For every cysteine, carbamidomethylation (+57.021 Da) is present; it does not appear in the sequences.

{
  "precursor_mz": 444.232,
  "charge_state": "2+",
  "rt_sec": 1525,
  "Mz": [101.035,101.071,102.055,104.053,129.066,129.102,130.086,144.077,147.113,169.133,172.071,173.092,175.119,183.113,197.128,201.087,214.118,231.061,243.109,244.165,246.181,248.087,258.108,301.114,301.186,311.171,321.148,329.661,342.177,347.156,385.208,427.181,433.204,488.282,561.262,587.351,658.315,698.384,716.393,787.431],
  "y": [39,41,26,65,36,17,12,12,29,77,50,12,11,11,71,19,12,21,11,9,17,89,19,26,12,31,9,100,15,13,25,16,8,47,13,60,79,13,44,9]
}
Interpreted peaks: 147.113 is y1 +K, 246.181 is y2 +V, 488.282 is y4 +NQ, 587.351 is y5 +V, 716.393 is y6 +E, 787.431 is y7 +A, 101.035 is b1 +[+43.0058]-G, 172.071 is b2 +A, 301.114 is b3 +E, 129.102 is y1-H2O, 130.086 is y1-NH3, 698.384 is y6-H2O, 144.077 is a2, 342.177 is internal VNQ, 101.071 is imm(Q), 102.055 is imm(E)
Interpretation: [+43.0058]-GAEVNQVK
Match confidence: 0.99
Modifications: carbamylation on the N-terminus
Chemical formula: C36H62N12O14
Bonds covered: 6 of 7
Protein's organism: Homo sapiens

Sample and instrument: Organism(s): Homo sapiens. Sample conditions: material: cells; strain: 143B.TK- and its rho0 derivative (mixed); method: SILAC labelling, Q Exactive; silac mix: rho0 cells versus parental 143B.TK- cells. The peptides result from digestion with trypsin. Spectra were acquired by HCD fragmentation.